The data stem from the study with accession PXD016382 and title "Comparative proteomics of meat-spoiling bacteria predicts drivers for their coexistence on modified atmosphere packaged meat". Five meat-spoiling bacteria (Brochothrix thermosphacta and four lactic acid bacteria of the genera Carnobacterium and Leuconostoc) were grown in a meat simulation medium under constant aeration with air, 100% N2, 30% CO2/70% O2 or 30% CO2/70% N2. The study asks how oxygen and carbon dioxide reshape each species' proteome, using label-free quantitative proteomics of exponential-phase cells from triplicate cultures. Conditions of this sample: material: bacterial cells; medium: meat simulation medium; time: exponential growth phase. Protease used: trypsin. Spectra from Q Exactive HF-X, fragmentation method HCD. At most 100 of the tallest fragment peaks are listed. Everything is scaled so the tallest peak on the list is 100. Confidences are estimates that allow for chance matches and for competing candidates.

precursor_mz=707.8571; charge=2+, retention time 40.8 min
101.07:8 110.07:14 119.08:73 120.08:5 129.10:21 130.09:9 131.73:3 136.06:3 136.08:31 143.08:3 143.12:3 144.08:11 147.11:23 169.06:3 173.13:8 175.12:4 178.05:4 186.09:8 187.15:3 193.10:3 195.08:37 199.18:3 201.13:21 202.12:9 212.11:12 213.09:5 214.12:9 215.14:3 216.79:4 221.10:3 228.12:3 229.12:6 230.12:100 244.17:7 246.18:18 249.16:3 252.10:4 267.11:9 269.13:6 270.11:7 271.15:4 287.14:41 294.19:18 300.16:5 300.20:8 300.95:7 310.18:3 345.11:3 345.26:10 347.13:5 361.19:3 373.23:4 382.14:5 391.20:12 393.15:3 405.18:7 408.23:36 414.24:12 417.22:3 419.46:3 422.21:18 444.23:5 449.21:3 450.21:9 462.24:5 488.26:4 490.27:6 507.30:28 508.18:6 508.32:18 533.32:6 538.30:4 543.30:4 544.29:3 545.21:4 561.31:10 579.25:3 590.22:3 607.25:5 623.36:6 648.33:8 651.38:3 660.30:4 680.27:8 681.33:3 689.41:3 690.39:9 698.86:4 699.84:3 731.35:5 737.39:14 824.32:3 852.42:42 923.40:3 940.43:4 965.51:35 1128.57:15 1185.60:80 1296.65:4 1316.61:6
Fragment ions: {"147.11": "y1 +K", "246.18": "y2 +V", "345.26": "y3 +V", "508.32": "y4 +Y", "737.39": "y6 +ND", "852.42": "y7 +D", "965.51": "y8 +I", "1128.57": "y9 +Y", "1185.60": "y10 +G", "230.12": "b2 +TQ", "287.14": "b3 +G", "450.21": "b4 +Y", "129.10": "y1-H2O", "130.09": "y1-NH3", "648.33": "y11-H2O²⁺", "212.11": "b2-H2O", "213.09": "b2-NH3", "269.13": "b3-H2O", "270.11": "b3-NH3", "660.30": "b6-H2O", "202.12": "a2", "422.21": "a4", "186.09": "int QG", "193.10": "int GY-CO", "201.13": "int ID-CO", "221.10": "int GY", "229.12": "int ID", "345.11": "int DND", "393.15": "int NDY", "449.21": "int GYID", "462.24": "int QGYI", "508.18": "int DNDY", "101.07": "Imm-Q", "136.08": "Imm-Y"}
Possible identities:
  TQGYIDNDYVVK | 0.99
Elemental formula: C63H95N15O22 | Precursor mass error: +15.6 ppm | Intensity explained: 55% | Bonds covered: 9 of 11 | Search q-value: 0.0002 | Precursor neutral mass: 1413.700 Da | Stretches of unproven order: T1-Q2, N7-D8